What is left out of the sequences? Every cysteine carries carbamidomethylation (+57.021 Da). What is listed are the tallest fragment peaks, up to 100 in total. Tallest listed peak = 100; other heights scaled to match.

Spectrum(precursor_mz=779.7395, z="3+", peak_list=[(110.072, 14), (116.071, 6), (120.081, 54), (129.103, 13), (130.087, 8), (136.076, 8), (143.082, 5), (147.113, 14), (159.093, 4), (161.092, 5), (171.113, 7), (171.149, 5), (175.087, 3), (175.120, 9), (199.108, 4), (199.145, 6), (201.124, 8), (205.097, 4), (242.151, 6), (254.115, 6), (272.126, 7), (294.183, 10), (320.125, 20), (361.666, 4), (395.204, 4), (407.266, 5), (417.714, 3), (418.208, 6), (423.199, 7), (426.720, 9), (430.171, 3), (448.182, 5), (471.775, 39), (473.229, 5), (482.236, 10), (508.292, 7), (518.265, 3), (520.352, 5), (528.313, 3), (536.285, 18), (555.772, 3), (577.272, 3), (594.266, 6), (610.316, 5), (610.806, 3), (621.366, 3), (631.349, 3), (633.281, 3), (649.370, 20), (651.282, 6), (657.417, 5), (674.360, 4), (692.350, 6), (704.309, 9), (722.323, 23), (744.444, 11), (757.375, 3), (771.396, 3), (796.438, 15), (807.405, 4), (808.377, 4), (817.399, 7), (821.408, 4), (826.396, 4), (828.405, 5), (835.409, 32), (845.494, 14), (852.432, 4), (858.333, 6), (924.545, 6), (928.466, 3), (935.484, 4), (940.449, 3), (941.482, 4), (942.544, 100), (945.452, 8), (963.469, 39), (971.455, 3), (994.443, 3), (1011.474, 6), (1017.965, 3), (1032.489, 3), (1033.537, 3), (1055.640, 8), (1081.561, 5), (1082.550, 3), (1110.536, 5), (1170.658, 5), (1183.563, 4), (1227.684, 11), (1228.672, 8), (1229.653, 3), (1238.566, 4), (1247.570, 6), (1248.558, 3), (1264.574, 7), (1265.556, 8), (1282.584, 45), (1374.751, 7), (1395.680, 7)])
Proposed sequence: [+42.0106]-TQANHGALQFGDIPTSHLLFK
Confidence in the match: probable
Elemental formula: C106H161N29O31
Monoisotopic mass: 2336.1913 Da
Precursor error: +2.3 ppm
Intensity explained: 74%
Backbone bonds with an ion: 17 of 20
Source protein: Laminin subunit alpha-3 (LAMA3, Q16787)
Taxon: Homo sapiens
Neutral mass: 2336.197 Da
Residues whose order the peaks leave open: T1-Q2, A3-H5
Fragment assignments: 147.113 y1, 294.183 y2, 407.266 y3, 520.352 y4, 657.417 y5, 744.444 y6, 845.494 y7, 942.544 y8, 471.775 y8 2+, 1055.640 y9, 528.313 y9 2+, 1170.658 y10, 1227.684 y11, 1374.751 y12, 272.126 b2, 594.266 b5, 651.282 b6, 722.323 b7, 361.666 b7 2+, 835.409 b8, 418.208 b8 2+, 963.469 b9, 482.236 b9 2+, 1110.536 b10, 555.772 b10 2+, 1282.584 b12, 1395.680 b13, 129.103 y1-H2O, 130.087 y1-NH3, 254.115 b2-H2O, 633.281 b6-H2O, 704.309 b7-H2O, 817.399 b8-H2O, 945.452 b9-H2O, 473.229 b9-H2O 2+, 1264.574 b12-H2O, 1265.556 b12-NH3, 116.071 a1, 171.113 int(PT-CO), 199.108 int(PT), 205.097 int(FG), 242.151 int(LQ), 320.125 int(FGD), 423.199 int(PTSH), 448.182 int(QFGD), 536.285 int(PTSHL), 649.370 int(PTSHLL), 110.072 immonium H, 120.081 immonium F

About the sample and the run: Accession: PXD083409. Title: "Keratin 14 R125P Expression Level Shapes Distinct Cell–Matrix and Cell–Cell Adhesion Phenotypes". Organism of origin: Homo sapiens. Experimental condition: material: integrin adhesion complexes from keratinocytes; time: 72 h culture; extract: DTBP-crosslinked integrin adhesion complex isolation, in-gel trypsin digestion. Enzyme used for proteolysis: trypsin. Acquisition instrument: Q Exactive HF.